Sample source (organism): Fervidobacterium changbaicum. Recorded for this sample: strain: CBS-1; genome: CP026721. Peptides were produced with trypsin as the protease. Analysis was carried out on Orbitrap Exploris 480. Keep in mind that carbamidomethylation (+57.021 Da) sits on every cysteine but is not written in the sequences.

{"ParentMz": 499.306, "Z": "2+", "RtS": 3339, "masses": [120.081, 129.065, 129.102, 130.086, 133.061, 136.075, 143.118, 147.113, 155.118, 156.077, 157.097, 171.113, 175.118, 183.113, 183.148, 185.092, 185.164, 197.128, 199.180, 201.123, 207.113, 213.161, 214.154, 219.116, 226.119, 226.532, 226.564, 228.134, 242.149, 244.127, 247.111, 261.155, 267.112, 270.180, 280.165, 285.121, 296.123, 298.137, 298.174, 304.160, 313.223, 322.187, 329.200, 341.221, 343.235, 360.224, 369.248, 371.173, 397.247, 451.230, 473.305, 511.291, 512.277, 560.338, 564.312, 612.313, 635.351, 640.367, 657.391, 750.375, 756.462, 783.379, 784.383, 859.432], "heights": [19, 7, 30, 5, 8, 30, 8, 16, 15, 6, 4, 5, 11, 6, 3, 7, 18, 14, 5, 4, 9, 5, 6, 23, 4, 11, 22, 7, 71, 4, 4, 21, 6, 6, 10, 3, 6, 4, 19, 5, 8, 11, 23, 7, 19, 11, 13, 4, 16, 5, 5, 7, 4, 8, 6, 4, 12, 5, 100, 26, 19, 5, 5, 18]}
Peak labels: y1 (147.113); y2 (261.155); y3 (360.224); y4 (473.305); y5 (560.338); y6 (657.391); y6++ (329.200); y7 (756.462); b2 (129.065); b3 (242.149); b4 (341.221); y1-H2O (129.102); y1-NH3 (130.086); y2-NH3 (244.127); y6-NH3 (640.367); a3 (214.154); a4 (313.223); int GIV (270.180); int PSL-H2O (280.165); int PSL (298.174); int IVPS (397.247)
Candidates:
1. AGIVPSLVNK (high)
Mods: none; Formula: C45H80N12O13; Cleavages seen: 8 of 9; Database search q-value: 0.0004; Source protein: Nucleoside-diphosphate sugar epimerase (CBS1_04180, A0ABX5QRD4); Location: 42-51; Measured neutral mass: 996.597 Da; Order not shown by the fragments: A1-G2
Probable co-eluting peptide: M(ox)VDAIEFR/2 at m/z 498.74, with y1 (175.118); b2 (247.111); y2 (322.187); y3 (451.230); y4 (564.312); y5 (635.351); y6 (750.375)